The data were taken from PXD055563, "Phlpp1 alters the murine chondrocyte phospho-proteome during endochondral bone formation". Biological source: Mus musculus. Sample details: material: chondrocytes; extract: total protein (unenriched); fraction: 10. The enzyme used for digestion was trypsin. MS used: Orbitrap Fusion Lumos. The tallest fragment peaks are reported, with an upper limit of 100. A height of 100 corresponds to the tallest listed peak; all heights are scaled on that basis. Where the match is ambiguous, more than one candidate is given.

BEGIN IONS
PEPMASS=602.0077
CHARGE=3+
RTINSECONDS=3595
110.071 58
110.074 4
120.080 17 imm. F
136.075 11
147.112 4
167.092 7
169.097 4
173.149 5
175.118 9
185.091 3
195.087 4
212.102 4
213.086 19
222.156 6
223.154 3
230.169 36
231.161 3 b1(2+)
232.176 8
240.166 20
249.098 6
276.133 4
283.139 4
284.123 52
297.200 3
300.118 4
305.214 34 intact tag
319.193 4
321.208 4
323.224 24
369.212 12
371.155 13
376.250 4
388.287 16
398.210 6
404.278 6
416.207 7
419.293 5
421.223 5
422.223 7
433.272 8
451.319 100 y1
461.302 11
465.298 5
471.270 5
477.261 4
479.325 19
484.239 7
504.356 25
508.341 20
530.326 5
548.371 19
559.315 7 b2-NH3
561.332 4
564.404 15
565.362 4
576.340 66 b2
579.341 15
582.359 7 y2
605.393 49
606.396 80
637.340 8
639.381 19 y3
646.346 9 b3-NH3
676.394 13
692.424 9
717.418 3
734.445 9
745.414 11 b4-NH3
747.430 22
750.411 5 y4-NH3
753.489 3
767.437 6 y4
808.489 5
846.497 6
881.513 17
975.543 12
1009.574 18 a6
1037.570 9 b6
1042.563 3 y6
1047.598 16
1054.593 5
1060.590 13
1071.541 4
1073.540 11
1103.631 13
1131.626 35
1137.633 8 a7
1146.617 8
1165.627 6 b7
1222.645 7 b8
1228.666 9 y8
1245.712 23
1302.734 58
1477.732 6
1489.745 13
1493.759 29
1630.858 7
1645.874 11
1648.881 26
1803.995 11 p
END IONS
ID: [+304.2071]-RN[+0.9840]SVFQQGMK[+304.2071] (confident)
Modifications: a TMTpro tag on the N-terminus, deamidation on N2 and a TMTpro tag on K10
Elemental formula: C66[13C]14H132N18[15N]4O22S
Intensity explained: 25%
Bond coverage: 7 of 9
Precursor neutral mass: 1803.001 Da
Order not fixed by the main ion series: S3-V4, F5-Q6